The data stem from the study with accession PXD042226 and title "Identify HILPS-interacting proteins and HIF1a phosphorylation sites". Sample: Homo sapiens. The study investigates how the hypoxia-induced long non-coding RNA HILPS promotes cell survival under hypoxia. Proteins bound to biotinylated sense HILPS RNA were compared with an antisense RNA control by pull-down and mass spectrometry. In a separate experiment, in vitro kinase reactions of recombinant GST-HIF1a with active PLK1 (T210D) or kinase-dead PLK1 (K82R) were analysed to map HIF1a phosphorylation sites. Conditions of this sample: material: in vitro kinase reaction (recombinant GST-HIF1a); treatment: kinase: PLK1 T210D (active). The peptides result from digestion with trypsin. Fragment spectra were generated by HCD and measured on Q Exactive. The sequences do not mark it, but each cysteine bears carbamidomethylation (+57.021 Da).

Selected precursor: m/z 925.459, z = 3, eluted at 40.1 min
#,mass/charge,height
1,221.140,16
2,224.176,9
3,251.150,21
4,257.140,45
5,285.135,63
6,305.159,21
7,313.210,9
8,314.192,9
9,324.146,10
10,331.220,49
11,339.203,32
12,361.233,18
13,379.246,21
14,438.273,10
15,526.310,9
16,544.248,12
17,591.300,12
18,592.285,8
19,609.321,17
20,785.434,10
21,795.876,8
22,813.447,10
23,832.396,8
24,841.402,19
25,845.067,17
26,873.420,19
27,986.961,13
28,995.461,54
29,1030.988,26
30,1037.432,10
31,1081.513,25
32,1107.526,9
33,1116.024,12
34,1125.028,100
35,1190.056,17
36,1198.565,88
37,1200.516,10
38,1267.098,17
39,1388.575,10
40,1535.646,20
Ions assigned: y_2 at 331.220, y_4 2+ at 305.159, y_16 2+ at 995.461, y_17 2+ at 1030.988, y_18 2+ at 1081.513, y_19 2+ at 1125.028, y_20 2+ at 1198.565, y_21 2+ at 1267.098, y_21 3+ at 845.067, b_3 at 379.246, b_4 at 526.310, b_7 at 785.434, y_2-H2O at 313.210, y_2-NH3 at 314.192, y_4-H2O at 591.300, y_4-NH3 at 592.285, y_8-NH3 at 1037.432, y_11-NH3 at 1388.575, y_12-NH3 at 1535.646, y_16-NH3 2+ at 986.961, y_19-H2O 2+ at 1116.024, y_20-NH3 2+ at 1190.056, b_2-H2O at 224.176, b_3-H2O at 361.233, internal IH at 251.150, internal HF-CO at 257.140, internal HF at 285.135, internal PIQ at 339.203, internal PIQV at 438.273
Interpretation: KIHFSTAPIQVFSTYSNEDYDRR
Confidence in the match: very likely
Other contenders: -
PTMs: none
Formula: C124H184N34O39
Matched intensity: 85%
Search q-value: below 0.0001
From protein: Neurabin-2 (PPP1R9B, Q96SB3)
Position in protein: 448-470
Organism: Homo sapiens